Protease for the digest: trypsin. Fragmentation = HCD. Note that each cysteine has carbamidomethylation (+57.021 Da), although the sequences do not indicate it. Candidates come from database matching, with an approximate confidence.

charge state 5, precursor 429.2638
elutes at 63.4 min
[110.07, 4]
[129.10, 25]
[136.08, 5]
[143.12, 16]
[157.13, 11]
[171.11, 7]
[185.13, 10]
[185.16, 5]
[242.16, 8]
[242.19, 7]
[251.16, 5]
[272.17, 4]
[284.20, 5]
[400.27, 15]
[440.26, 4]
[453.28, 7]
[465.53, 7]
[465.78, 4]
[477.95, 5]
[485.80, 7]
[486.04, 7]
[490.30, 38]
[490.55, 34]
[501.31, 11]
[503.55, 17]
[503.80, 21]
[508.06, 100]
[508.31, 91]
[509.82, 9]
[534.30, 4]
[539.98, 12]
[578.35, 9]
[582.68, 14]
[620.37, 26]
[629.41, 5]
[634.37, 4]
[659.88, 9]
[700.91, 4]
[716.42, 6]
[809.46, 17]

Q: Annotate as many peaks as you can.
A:
- 400.27: y3
- 501.31: y4
- 251.16: y4++
- 629.41: y5
- 453.28: y7++
- 509.82: y8++
- 578.35: y9++
- 659.88: y10++
- 440.26: y10+++
- 716.42: y11++
- 477.95: y11+++
- 809.46: y12++
- 539.98: y12+++
- 582.68: y13+++
- 620.37: y14+++
- 185.13: b2
- 284.20: b3
- 700.91: b11++
- 129.10: y1-H2O
- 242.16: y4-H2O++
- 157.13: a2
- 110.07: immonium H
- 136.08: immonium Y

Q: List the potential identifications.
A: IAVLKWLYHLYIKTPRK
Match confidence: 0.99

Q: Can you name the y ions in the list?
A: y3, y4, y5, y7, y8, y9, y10, y11, y12, y13 and y14.

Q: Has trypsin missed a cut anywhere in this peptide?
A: Number missed: 3, directly after K5, K13 and R16.

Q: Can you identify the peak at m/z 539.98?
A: At m/z 539.98 the ion is y12+++, which denotes the last 12 residues (WLYHLYIKTPRK), charge 3+.